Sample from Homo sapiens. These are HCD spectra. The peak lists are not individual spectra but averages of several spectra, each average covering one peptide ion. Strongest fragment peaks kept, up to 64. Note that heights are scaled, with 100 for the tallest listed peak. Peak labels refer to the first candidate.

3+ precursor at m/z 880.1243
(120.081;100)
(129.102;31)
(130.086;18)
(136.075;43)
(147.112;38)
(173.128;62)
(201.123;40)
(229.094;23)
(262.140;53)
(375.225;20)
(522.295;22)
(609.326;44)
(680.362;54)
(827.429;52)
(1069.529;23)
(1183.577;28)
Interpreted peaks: {"y1 +K": 147.112, "y2 +D": 262.140, "y3 +I": 375.225, "y4 +F": 522.295, "y5 +S": 609.326, "y6 +A": 680.362, "y7 +F": 827.429, "y9 +NQ": 1069.529, "y10 +N": 1183.577, "y1-H2O": 129.102, "y1-NH3": 130.086, "b2-NH3++": 120.081, "internal NN": 229.094}
Proposed peptide: VRTQETQEIRTLNNQFASFIDK
How sure: 90%
Modifications: none
Explained intensity: 78%
Organism: Homo sapiens
Residues whose order the peaks leave open: V1-L12, N14-Q15